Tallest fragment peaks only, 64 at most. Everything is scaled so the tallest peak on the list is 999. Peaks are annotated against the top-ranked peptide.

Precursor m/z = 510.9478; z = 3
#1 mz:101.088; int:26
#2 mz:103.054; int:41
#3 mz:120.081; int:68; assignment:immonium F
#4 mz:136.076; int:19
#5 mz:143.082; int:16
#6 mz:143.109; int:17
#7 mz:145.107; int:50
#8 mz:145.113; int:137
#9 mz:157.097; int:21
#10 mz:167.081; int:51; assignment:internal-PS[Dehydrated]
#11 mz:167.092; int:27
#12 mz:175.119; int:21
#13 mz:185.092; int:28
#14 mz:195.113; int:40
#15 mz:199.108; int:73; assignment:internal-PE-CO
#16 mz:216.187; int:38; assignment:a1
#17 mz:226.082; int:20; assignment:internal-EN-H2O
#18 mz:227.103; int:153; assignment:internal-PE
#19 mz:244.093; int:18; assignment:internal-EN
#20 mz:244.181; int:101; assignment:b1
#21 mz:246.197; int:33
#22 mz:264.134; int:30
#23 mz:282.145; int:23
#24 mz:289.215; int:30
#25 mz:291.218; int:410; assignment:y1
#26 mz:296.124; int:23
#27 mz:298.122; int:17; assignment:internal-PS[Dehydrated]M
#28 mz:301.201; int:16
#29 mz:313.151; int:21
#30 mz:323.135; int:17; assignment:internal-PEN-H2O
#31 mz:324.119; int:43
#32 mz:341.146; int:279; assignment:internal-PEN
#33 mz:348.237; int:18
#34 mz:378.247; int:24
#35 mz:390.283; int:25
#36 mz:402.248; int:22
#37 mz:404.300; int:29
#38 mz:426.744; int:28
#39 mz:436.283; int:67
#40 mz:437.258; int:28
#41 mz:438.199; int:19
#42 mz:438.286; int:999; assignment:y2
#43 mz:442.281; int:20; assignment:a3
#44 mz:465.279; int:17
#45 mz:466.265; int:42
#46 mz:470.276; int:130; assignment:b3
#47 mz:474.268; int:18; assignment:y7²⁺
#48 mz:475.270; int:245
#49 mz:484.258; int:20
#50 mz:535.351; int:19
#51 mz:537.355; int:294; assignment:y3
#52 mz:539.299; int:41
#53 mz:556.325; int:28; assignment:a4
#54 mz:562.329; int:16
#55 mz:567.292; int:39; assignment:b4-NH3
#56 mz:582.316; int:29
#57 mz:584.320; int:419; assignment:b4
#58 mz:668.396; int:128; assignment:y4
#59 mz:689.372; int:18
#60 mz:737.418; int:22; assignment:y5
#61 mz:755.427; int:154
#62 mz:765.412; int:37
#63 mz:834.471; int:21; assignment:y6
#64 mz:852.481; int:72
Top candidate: [iTRAQ4plex]-VPENP[Oxidation]PS[Dehydrated]MVFK[iTRAQ4plex] - 85%; [iTRAQ4plex]-VPENPP[Oxidation]S[Dehydrated]MVFK[iTRAQ4plex] - 5%
Same sequence; the site is what is uncertain.
Elemental formula: C65[13C]6H111N15[15N]2O18S
Mass error: +3.9 ppm
Explained intensity: 67%
Source protein: Transgelin (TAGLN, Q01995)
Organism: Homo sapiens
Measured neutral mass: 1529.822 Da
Residues whose order the peaks leave open: P2-E3

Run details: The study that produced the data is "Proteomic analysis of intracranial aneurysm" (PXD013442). The sample comes from Homo sapiens. Conditions of this sample: material: brain vessel tissue; groups in itraq mix: control and three intracranial aneurysm subgroups (pooled). Digested with trypsin. For these measurements the instrument was LTQ Orbitrap and fragmentation was done by HCD.